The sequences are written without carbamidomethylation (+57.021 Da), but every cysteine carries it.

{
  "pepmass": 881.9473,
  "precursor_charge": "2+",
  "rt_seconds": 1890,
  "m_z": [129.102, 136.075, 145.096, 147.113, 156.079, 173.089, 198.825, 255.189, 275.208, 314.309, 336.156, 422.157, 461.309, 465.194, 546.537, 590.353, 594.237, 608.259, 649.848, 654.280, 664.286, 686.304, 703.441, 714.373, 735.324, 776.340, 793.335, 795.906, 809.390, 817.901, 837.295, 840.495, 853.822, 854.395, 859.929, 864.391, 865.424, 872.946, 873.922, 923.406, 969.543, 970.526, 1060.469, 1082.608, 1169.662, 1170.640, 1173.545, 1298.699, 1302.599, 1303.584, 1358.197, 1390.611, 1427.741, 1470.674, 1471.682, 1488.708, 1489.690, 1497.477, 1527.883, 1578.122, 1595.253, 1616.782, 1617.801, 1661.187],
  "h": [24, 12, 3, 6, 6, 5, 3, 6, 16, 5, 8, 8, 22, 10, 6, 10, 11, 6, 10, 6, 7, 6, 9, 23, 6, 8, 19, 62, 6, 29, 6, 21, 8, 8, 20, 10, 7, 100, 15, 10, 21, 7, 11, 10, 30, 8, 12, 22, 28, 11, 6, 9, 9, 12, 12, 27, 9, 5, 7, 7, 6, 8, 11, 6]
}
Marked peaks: [(129.102, "y1-H2O"), (136.075, "Y immonium"), (145.096, "a2"), (147.113, "y1"), (173.089, "b2"), (275.208, "y2"), (336.156, "b3"), (422.157, "int YEE"), (461.309, "y4"), (465.194, "b4"), (590.353, "y5"), (594.237, "b5"), (649.848, "y11++"), (686.304, "b12-H2O++"), (703.441, "y6"), (714.373, "y12++"), (776.340, "b7-H2O"), (795.906, "y13++"), (840.495, "y7"), (872.946, "precursor-H2O++"), (923.406, "b8"), (969.543, "y8"), (1060.469, "b9"), (1082.608, "y9"), (1169.662, "y10"), (1173.545, "b10"), (1298.699, "y11"), (1302.599, "b11"), (1427.741, "y12"), (1470.674, "b13-H2O"), (1471.682, "b13-H2O isotope"), (1488.708, "b13"), (1616.782, "b14")]
Match: TAYEESLEHLESVKK
Certainty: 0.99
Modified residues: none; Chemical formula: C77H123N19O28; Calculated mass: 1761.8785 Da; Share of listed intensity explained: 68%; Bond coverage: 12 of 14; Precursor neutral mass: 1761.880 Da; Stretches of unproven order: T1-A2, S12-V13

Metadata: Pools of synthetic human tryptic peptides analysed by 1 h LC-MS/MS on an Orbitrap Fusion ETD with multiple fragmentation schemes (three HCD scans, or two ion trap plus two HCD scans). Recorded for this sample: run type: standard. Which fragmentation method? HCD. The sample consists of synthetic peptides.